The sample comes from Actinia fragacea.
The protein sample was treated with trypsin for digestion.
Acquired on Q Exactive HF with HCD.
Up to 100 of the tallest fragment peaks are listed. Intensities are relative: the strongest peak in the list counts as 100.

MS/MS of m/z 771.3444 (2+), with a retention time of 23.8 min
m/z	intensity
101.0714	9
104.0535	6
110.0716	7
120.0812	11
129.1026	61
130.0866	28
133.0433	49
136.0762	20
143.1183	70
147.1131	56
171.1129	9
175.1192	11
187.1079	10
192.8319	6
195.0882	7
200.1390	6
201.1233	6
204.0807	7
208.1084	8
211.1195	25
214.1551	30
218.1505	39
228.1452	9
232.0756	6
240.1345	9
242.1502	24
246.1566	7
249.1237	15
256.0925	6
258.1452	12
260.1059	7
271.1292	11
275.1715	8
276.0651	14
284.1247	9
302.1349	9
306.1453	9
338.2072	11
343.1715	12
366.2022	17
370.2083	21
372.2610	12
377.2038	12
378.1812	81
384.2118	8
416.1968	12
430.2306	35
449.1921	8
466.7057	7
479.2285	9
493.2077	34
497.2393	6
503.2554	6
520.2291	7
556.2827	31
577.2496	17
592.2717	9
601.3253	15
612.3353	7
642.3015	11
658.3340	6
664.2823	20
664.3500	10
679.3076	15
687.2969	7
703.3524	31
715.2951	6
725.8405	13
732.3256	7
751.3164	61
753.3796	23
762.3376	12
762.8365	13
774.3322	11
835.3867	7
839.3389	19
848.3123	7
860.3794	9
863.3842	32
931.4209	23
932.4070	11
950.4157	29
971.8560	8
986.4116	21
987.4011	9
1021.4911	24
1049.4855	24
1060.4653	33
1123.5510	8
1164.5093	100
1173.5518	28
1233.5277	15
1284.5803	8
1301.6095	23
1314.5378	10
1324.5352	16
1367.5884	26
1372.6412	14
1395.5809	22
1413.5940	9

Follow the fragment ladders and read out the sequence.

Neutral precursor mass: 1540.674 Da, from m/z 771.3444 at charge 2+.

y ions read from the C-terminal end; the starting point is water plus a proton (19.018):
y1 147.1131: +128.0953 = K
y2 218.1505: +71.0374 = A
y3 378.1812: +160.0307 = C(+57.02)
y4 493.2077: +115.0265 = D
y5 592.2717: +99.0640 = V
y6 679.3076: +87.0359 = S
y7 839.3389: +160.0313 = C(+57.02)
y8 986.4116: +147.0727 = F
y 1314.5378: +328.1262 = an unread stretch
What remains between the final y ion and the whole peptide (MH+)? 227.14 = maybe A + R, or K + V, or L/I + N, or Q + V; order not shown

The b ladder begins at 1.007 (a proton) and is read from the N-terminus:
b2 228.1452: +227.1379 = maybe A + R, or L/I + N, or Q + V; order not shown
b3 343.1715: +115.0263 = D
b5 556.2827: +213.1112 = maybe G + R, or N + V; order not shown
b6 703.3524: +147.0697 = F
b7 863.3842: +160.0318 = C(+57.02)
b8 950.4157: +87.0315 = S
b9 1049.4855: +99.0698 = V
b10 1164.5093: +115.0238 = D
b11 1324.5352: +160.0259 = C(+57.02)
b12 1395.5809: +71.0457 = A
(MH+ - H2O) less the final b ion: 128.09 = K

Sequence with mass gaps: <gap 227.1379>D<gap 213.1112>FC(cam)SVDC(cam)AK.

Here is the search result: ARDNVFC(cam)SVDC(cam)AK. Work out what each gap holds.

The gap of 227.1379 is AR, calculated 227.138.
The gap of 213.1112 is NV, calculated 213.111.
Total: 1540.676 Da calculated, 1540.674 Da from the precursor.

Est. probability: 99%
Interpreted peaks: y1 (147.1131), y2 (218.1505), y3 (378.1812), y4 (493.2077), y5 (592.2717), y6 (679.3076), y7 (839.3389), y8 (986.4116), y11 (1314.5378), b2 (228.1452), b3 (343.1715), b5 (556.2827), b6 (703.3524), b7 (863.3842), b8 (950.4157), b9 (1049.4855), b10 (1164.5093), b11 (1324.5352), b12 (1395.5809), y1-H2O (129.1026), y1-NH3 (130.0866), y2-H2O (200.1390), y2-NH3 (201.1233), b2-NH3 (211.1195), b8-H2O (932.4070), b8-H2O²⁺ (466.7057), a7 (835.3867), a9 (1021.4911), a12 (1367.5884), precursor-H2O²⁺ (762.3376), precursor-NH3²⁺ (762.8365), int(SVD-H2O) (284.1247), int(SVD) (302.1349), Imm-F (120.0812), Imm-C(cam) (133.0433)